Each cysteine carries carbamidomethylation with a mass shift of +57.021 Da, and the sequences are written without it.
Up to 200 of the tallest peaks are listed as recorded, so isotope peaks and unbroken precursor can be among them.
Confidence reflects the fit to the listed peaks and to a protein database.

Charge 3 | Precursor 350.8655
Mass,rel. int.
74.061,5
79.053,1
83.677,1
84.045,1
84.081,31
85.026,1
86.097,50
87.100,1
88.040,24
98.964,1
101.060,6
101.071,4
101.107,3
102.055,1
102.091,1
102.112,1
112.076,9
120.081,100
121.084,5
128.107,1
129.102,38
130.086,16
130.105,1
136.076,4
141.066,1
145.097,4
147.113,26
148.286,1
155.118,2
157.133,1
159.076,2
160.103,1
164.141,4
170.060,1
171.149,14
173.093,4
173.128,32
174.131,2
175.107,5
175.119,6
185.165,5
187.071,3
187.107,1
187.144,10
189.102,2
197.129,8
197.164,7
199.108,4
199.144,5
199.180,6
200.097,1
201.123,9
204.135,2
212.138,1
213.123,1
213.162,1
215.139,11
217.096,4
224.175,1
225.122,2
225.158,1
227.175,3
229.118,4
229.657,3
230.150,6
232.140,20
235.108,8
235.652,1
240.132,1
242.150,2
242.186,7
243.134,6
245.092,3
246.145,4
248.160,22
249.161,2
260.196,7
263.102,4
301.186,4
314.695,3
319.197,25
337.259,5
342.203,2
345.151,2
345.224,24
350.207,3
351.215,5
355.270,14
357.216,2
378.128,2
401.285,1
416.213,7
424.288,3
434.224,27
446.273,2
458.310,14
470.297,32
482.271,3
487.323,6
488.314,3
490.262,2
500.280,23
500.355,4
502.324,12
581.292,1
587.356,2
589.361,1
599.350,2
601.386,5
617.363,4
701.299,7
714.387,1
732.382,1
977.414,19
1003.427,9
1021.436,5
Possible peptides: {"KLIDFDATK": "99%"}
PTMs: none
Elemental formula: C48H79N11O15
Precursor error: -1.0 ppm
Intensity explained: 58%
Backbone bonds with an ion: 7 of 8
Assignments: 147.113 y1 | 74.061 y1^2 | 248.160 y2 | 319.197 y3 | 160.103 y3^2 | 434.224 y4 | 581.292 y5 | 242.186 b2 | 355.270 b3 | 470.297 b4 | 235.652 b4^2 | 617.363 b5 | 129.102 y1-18 | 130.086 y1-17 | 230.150 y2-18 | 301.186 y3-18 | 416.213 y4-18 | 224.175 b2-18 | 225.158 b2-17 | 337.259 b3-18 | 599.350 b5-18 | 714.387 b6-18 | 101.107 a1 | 145.097 int AT-28 | 159.076 int DA-28 | 173.093 int AT | 187.071 int DA | 199.180 int LI-28 | 201.123 int ID-28 | 227.175 int LI | 229.118 int ID | 235.108 int DF-28 | 263.102 int DF | 342.203 int LID | 378.128 int DFD | 84.081 Imm-K-17 | 86.097 Imm-L/I | 88.040 Imm-D | 120.081 Imm-F | 87.100 Imm-L/I iso1 | 102.112 a1 iso1 | 121.084 Imm-F iso1 | 130.105 y1-18 iso1 | 249.161 y2 iso1

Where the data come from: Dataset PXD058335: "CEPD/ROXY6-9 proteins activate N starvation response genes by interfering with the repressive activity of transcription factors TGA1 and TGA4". In terms of species, the sample is from Arabidopsis thaliana. For digestion, trypsin was used. The measurements were made on Q Exactive HF. These are deconvoluted peaks, so an ion of higher charge, the precursor included, can appear at its 1+ m/z.